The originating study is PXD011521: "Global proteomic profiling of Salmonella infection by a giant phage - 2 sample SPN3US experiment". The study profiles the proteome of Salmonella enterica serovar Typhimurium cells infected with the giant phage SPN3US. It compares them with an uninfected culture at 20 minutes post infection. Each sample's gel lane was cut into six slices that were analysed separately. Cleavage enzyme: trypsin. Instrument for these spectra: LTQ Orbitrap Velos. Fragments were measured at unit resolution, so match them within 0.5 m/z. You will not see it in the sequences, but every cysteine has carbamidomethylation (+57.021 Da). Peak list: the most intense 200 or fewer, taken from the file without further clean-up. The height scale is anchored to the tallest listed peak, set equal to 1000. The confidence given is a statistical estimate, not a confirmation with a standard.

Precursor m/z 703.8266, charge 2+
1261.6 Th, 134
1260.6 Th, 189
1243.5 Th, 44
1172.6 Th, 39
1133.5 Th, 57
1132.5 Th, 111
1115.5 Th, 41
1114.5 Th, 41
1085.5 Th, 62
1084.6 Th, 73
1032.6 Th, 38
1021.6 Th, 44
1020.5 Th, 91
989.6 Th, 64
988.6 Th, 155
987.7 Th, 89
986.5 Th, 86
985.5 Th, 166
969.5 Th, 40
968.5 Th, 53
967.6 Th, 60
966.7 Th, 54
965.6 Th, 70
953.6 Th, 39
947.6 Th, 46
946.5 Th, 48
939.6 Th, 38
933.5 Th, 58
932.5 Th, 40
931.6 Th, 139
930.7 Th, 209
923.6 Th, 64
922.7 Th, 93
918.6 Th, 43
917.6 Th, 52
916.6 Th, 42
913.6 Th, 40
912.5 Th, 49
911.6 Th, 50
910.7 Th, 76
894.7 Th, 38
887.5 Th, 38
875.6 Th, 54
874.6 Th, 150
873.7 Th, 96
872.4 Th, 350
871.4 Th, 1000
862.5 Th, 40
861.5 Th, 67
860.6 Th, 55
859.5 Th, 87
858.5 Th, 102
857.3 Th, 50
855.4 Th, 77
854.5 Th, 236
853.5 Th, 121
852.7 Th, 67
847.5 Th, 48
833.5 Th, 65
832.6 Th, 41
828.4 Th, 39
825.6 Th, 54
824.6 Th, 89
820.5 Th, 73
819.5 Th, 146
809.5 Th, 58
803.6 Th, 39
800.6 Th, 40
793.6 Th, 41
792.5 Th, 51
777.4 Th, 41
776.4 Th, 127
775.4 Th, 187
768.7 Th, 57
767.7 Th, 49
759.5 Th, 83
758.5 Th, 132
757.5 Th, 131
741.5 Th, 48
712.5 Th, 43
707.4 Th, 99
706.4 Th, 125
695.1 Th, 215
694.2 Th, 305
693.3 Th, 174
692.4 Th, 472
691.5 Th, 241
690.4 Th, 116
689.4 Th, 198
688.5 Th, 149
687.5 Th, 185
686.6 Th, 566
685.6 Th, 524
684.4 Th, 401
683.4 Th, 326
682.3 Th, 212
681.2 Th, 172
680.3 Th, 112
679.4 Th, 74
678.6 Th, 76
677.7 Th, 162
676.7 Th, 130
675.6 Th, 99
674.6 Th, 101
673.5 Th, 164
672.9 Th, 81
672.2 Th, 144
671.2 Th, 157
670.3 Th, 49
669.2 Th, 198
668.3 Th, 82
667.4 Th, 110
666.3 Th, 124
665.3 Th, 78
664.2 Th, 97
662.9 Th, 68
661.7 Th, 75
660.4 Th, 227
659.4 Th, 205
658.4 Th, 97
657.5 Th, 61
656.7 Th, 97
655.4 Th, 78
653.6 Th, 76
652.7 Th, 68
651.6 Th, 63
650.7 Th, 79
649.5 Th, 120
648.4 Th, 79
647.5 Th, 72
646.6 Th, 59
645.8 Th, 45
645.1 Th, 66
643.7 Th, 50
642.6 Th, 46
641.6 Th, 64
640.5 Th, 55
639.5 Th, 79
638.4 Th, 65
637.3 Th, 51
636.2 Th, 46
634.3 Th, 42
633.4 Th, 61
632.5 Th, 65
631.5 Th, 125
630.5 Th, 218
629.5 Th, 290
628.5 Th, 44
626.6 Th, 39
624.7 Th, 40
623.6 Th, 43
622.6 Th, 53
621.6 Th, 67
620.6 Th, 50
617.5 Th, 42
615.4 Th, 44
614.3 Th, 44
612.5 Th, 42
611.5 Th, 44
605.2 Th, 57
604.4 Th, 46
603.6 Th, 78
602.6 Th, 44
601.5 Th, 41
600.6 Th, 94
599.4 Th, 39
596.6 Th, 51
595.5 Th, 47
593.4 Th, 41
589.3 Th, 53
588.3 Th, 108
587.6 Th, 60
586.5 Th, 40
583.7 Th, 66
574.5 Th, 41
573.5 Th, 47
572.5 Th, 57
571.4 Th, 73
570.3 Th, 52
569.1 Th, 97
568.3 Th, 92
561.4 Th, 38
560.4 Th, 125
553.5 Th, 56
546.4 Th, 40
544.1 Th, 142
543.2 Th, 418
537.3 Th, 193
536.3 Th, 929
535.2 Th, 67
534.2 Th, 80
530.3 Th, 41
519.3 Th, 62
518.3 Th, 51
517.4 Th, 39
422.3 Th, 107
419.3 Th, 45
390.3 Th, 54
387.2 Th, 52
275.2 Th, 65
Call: EAGESNIGINFQQ
Estimated confidence: very high, 99%
Alternatives: none close
Formula: C59H91N17O23 | Monoisotopic mass: 1405.6474 Da | Error: -6.2 ppm | Explained intensity: 24% | Bonds covered: 9 of 12 | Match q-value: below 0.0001
Assignments: y(2) (275.2) | y(3) (422.3) | y(4) (536.3) | y(5) (649.5) | y(6) (706.4) | y(7) (819.5) | y(8) (933.5) | y(9) (1020.5) | b(4) (387.2) | b(6) (588.3) | b(8) (758.5) | b(9) (871.4) | b(10) (985.5) | b(11) (1132.5) | b(12) (1260.6) | b(7)-H2O (683.4) | b(9)-NH3 (854.5) | y(4) isotope (537.3) | b(6) isotope (589.3) | b(8) isotope (759.5) | y(7) isotope (820.5) | b(9)-NH3 isotope (855.4) | b(9) isotope (872.4) | b(10) isotope (986.5) | y(9) isotope (1021.6) | b(11) isotope (1133.5) | b(12) isotope (1261.6)